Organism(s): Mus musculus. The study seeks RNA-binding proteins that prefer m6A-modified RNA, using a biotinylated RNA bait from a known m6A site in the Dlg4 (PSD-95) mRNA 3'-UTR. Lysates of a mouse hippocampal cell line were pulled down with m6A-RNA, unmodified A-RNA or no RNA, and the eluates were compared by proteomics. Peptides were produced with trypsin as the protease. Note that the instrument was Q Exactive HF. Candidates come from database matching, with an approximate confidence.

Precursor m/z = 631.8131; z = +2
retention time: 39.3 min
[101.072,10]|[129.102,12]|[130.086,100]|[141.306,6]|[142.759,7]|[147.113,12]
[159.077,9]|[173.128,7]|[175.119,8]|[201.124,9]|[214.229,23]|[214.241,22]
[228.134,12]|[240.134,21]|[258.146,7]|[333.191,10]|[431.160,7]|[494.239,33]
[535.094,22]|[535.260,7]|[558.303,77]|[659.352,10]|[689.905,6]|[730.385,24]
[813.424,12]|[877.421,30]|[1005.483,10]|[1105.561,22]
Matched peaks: immonium Q 101.07, y1-H2O 129.10, y1-NH3 130.09, y1 147.11, b2 159.08, int. VQ 228.13, b3-H2O 240.13, b3 258.15, y2 333.19, y9-H2O^2 494.24, y5 558.30, y6 659.35, y7 730.39, y8-CH4SO 813.42, y8 877.42, y9 1005.48
Peptide matches:
1) ASVQM(+15.99)ATPGAWK: 99%
Elemental formula: C55H87N15O17S
Explained intensity: 73%
Protein match: Supervillin (Svil, Q8K4L3)
Species: Mus musculus
Order not shown by the fragments: A1-S2, P8-A10